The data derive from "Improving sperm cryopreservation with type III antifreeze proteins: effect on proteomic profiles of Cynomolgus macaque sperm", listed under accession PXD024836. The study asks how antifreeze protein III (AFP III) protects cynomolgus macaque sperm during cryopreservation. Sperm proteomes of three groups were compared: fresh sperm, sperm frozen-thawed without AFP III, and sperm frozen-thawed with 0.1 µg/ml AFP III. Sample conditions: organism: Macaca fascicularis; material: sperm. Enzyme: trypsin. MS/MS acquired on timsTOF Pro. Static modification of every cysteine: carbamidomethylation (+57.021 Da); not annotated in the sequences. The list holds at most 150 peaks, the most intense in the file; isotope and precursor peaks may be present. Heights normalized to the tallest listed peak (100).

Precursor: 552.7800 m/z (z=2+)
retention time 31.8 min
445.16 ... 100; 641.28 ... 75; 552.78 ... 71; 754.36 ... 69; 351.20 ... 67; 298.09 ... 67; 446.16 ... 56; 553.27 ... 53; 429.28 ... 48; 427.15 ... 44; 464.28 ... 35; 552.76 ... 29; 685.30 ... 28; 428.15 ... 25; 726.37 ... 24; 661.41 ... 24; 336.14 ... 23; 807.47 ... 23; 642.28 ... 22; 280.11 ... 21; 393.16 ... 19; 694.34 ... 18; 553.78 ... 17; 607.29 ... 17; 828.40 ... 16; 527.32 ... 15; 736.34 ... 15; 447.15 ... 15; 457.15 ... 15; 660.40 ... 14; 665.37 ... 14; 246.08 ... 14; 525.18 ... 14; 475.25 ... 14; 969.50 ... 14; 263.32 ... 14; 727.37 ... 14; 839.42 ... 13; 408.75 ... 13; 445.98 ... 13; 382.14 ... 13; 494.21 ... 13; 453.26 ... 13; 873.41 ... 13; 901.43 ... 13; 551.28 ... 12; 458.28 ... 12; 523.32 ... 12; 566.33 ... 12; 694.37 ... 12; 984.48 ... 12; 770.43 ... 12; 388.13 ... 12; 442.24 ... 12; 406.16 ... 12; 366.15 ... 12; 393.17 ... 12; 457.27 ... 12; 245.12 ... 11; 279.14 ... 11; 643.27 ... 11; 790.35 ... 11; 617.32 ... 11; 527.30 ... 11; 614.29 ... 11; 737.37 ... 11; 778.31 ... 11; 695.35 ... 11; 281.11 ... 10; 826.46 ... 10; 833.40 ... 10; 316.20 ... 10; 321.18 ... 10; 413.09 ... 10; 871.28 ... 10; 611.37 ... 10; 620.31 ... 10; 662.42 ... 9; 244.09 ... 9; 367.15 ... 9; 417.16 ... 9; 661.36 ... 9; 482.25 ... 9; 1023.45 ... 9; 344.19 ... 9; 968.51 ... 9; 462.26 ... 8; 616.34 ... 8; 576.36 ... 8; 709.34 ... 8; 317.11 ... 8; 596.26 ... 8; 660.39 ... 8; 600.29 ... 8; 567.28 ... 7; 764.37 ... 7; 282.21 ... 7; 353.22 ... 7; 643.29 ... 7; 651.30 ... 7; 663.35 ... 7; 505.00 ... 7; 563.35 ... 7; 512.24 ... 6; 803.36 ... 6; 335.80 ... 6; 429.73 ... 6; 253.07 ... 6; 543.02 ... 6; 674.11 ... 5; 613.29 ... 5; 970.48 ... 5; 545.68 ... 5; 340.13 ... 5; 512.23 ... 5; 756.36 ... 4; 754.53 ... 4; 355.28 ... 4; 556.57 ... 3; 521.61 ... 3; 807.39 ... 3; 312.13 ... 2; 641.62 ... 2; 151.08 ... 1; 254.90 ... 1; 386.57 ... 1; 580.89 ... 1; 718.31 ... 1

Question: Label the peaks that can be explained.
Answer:
| m/z | ion |
|---|---|
| 445.16 | b(3) |
| 641.28 | b(5) |
| 552.78 | precursor^2 |
| 754.36 | b(6) |
| 351.20 | y(3) |
| 298.09 | b(2) |
| 446.16 | b(3) M+1 |
| 427.15 | b(3)-18 |
| 464.28 | y(4) |
| 428.15 | b(3)-18 M+1 |
| 726.37 | a(6) |
| 807.47 | y(7) |
| 642.28 | b(5) M+1 |
| 736.34 | b(6)-18 |
| 660.40 | y(6) |
| 727.37 | a(6) M+1 |
| 901.43 | b(7) |
| 457.27 | int. FPVI |
| 643.27 | b(5) M+2 |
| 417.16 | a(3) |
| 344.19 | int. FPV |
| 563.35 | y(5) |
| 613.29 | a(5) |

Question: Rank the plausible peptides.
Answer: HCFPVIFGK
Posterior probability: 99%
Other candidates: none